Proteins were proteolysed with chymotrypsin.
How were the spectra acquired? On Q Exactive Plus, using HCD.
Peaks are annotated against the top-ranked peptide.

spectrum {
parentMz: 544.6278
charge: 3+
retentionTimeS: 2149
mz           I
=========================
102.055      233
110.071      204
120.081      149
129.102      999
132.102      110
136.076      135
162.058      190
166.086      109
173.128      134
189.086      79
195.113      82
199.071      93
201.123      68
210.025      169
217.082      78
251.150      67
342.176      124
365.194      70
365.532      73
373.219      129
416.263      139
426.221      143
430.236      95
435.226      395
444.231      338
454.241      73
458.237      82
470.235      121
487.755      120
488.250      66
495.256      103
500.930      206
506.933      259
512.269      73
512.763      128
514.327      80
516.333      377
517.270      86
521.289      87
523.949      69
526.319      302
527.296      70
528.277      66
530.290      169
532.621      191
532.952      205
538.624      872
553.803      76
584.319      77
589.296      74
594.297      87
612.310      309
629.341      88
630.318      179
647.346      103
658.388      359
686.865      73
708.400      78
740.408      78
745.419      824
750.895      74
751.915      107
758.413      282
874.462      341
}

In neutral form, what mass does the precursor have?
1630.862 Da, found by subtracting 1.00728 from the m/z and multiplying the difference by 3.

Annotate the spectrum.
a1 102.055
y1 132.102
internal-SL-CO 173.128
a2 189.086
b2-H2O 199.071
internal-SL 201.123
b2 217.082
y3 416.263
b8-H2O++ 435.226
b8++ 444.231
b4-H2O 454.241
b9++ 487.755
y4-H2O 527.296
y4-NH3 528.277
precursor-H2O+++ 538.624
b6-H2O 612.310
b6 630.318
y5 658.388
b12++ 686.865
y12++ 708.400
b7-H2O 740.408
y6 745.419
b13++ 750.895
y13++ 751.915
b7 758.413
y7 874.462

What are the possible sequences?
ESVRGTKESLERQL
Probability correct: 0.99

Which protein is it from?
Neurofilament medium polypeptide (NEFM, P07197), residues 332 to 345.